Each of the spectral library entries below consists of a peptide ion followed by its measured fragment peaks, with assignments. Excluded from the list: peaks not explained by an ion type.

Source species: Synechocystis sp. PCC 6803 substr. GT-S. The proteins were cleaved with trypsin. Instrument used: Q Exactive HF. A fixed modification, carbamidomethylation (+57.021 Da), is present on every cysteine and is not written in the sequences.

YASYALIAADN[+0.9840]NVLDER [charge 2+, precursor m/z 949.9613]
136.076	14	immonium Y
175.119	8	y(1)
235.107	11	b(2)
304.127	13	b(3)-H2O
304.159	34	y(2)
322.139	20	b(3)
348.189	6	internal-YAL
393.176	12	internal-ASYA
435.223	7	internal-SYAL
467.191	6	b(4)-H2O
532.266	7	y(4)
538.227	7	b(5)-H2O
556.239	11	b(5)
641.329	6	a(6)
651.312	15	b(6)-H2O
669.319	15	b(6)
745.383	13	y(6)
860.410	13	y(7)
975.438	23	y(8)
1046.475	51	y(9)
1117.512	100	y(10)
1230.596	54	y(11)
1343.680	29	y(12)
1414.715	16	y(13)
Certainty: 0.98

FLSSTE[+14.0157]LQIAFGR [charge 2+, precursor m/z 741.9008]
120.081	65	immonium F
175.119	12	y(1)
232.140	18	y(2)
233.165	100	a(2)
261.159	54	b(2)
379.209	25	y(3)
450.246	35	y(4)
563.332	23	y(5)
691.386	33	y(6)
804.471	34	y(7)
947.532	33	y(8)
1048.582	25	y(9)
1135.608	27	y(10)
1222.641	92	y(11)
Certainty: 0.90

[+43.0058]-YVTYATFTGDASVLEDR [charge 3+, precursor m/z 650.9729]
136.076	61	immonium Y
173.129	17	internal-VT-CO
175.119	32	y(1)
179.081	70	a(1)
201.123	12	internal-VT
207.076	100	b(1)
221.128	25	internal-TF-CO
237.123	23	internal-TY-CO
249.123	12	internal-TF
265.118	20	internal-TY
274.103	10	internal-TGD
290.146	25	y(2)
306.145	36	b(2)
336.156	10	internal-TYA
389.181	40	b(3)-H2O
407.192	17	b(3)
419.188	43	y(3)
532.273	90	y(4)
552.246	22	b(4)-H2O
631.343	34	y(5)
682.326	9	y(13)-H2O 2+
718.373	61	y(6)
789.411	31	y(7)
904.437	18	y(8)
961.460	49	y(9)
1062.501	36	y(10)
1209.577	17	y(11)
1310.623	10	y(12)
Certainty: 0.90

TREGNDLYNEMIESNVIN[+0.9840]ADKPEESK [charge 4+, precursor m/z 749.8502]
234.145	15	y(2)
244.092	23	internal-NE
278.113	13	internal-YN
430.193	18	internal-ESNV
509.737	12	y(9) 2+
566.281	14	y(10) 2+
589.283	38	y(5)
596.765	45	b(10) 2+
673.287	70	b(6)
716.352	42	y(13) 2+
771.868	19	y(14)-H2O 2+
780.873	62	y(14) 2+
786.373	100	b(7)
837.414	65	y(15) 2+
902.937	32	y(16) 2+
903.438	67	y(8)
949.437	61	b(8)
967.455	18	y(17) 2+
1018.469	87	y(9)
1024.479	18	y(18) 2+
1024.980	25	y(18) 2+ 13C
1063.479	18	b(9)
1131.553	48	y(10)
1192.522	35	b(10)
1306.543	14	b(11)-NH3
1323.565	21	b(11)
Certainty: 0.99